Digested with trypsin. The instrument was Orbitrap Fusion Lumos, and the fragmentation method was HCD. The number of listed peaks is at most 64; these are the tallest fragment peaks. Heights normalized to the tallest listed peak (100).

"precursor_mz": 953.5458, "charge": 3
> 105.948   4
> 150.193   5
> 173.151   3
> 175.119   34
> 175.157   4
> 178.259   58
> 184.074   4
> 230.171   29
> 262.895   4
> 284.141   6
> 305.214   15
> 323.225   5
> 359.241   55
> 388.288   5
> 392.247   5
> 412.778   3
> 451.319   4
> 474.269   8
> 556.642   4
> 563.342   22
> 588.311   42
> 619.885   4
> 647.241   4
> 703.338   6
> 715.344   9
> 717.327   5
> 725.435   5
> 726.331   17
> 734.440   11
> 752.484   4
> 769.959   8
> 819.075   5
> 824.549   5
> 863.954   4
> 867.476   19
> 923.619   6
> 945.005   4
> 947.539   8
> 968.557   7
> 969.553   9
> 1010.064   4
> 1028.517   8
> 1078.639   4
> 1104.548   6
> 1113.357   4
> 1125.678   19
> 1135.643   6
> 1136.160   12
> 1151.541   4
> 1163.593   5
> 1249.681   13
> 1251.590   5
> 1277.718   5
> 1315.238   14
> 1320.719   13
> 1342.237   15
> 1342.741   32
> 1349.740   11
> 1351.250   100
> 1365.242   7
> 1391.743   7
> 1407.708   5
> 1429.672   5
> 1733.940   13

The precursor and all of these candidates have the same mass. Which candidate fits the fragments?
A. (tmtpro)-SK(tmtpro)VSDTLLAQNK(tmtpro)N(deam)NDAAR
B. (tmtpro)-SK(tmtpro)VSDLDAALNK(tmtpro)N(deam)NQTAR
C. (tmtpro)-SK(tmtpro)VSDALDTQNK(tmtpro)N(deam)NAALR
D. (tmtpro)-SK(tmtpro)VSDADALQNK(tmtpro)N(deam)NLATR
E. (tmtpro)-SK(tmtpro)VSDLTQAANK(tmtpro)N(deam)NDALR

E, that is, (tmtpro)-SK(tmtpro)VSDLTQAANK(tmtpro)N(deam)NDALR.

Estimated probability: 98%
Interpreted peaks:
m/z 175.119: y1+
m/z 305.214: cleaved tag
m/z 359.241: y3+
m/z 392.247: b1+
m/z 412.778: b2++
m/z 474.269: y4+
m/z 563.342: b5++
m/z 588.311: y5+
m/z 619.885: b6++
m/z 703.338: y6+
m/z 725.435: b8-H2O++
m/z 734.440: b8++
m/z 769.959: b9++
m/z 824.549: b2+
m/z 867.476: y13++
m/z 923.619: b3+
m/z 947.539: precursor-H2O+++
m/z 1078.639: b12++
m/z 1125.678: b5+
m/z 1135.643: y7+
m/z 1136.160: b13++
m/z 1249.681: y8+
m/z 1320.719: y9+
m/z 1733.940: y13+